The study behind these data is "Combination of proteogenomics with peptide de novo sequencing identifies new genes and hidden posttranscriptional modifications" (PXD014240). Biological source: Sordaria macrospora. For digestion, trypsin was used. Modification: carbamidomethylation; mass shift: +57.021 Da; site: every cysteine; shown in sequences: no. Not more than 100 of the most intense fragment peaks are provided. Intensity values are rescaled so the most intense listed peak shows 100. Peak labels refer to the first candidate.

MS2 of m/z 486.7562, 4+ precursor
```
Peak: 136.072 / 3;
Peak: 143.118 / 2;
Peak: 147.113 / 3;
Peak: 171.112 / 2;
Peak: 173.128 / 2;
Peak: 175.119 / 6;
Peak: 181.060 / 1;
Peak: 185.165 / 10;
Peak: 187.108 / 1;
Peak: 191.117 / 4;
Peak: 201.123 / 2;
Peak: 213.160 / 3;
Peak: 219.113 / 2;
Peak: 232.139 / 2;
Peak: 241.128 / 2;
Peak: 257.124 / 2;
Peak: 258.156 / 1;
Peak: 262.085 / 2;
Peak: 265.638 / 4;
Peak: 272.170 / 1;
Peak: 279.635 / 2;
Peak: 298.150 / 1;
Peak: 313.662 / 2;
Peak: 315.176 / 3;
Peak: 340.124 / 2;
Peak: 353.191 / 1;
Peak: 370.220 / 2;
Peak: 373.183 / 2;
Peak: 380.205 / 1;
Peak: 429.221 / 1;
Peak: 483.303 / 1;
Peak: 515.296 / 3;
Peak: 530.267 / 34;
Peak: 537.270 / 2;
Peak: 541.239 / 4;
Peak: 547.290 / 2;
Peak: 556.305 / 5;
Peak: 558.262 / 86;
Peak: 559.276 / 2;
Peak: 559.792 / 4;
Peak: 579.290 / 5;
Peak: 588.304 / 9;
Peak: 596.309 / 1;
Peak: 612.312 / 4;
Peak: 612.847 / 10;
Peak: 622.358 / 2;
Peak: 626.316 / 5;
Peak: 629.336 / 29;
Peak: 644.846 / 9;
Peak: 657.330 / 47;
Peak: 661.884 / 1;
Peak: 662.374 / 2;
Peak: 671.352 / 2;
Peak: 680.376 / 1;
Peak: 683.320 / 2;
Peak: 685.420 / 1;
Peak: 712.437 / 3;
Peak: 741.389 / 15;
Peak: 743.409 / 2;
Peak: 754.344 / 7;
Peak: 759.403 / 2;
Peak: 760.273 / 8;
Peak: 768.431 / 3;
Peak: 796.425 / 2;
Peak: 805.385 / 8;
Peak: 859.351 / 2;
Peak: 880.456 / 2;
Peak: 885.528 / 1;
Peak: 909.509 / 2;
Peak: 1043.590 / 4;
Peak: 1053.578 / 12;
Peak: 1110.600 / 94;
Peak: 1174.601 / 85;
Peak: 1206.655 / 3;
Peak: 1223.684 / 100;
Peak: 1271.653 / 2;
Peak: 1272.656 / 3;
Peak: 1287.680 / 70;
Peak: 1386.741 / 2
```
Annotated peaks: y1 +R 175.119, y2 +G 232.139, y5 +SLM[Oxidation] 579.290, y7 +PE 805.385, y11 1174.601, y12 +L 1287.680, y13 +V 1386.741, b2 +TR 258.156, b3 +D 373.183, b5 +NA 558.262, b5++ 279.635, b6 +V 657.330, y3-CH4SO 315.176, y5-CH4SO 515.296, y7-CH4SO 741.389, y10-CH4SO 1053.578, y11-CH4SO 1110.600, y12-CH4SO 1223.684, b2-NH3 241.128, b5-NH3 541.239, a5 530.267, a6 629.336, internal-AV-CO 143.118, internal-AV 171.112, internal-SL-CO 173.128, internal-VL-CO 185.165, internal-SL 201.123, internal-VL 213.160, internal-GGVR 370.220
Peptide candidates: {"TRDNAVLGGVRPESLM[Oxidation]GR": 0.99}
Formula: C79H138N28O27S; Calculated mass: 1943.0007 Da; Bond coverage: 9 of 17; Protein: Uncharacterized protein (SMACR_06020, A0A8S8ZFK3); Location: 809-826; Order not fixed by the main ion series: T1-R2, N4-A5, G8-R11, P12-E13, S14-M16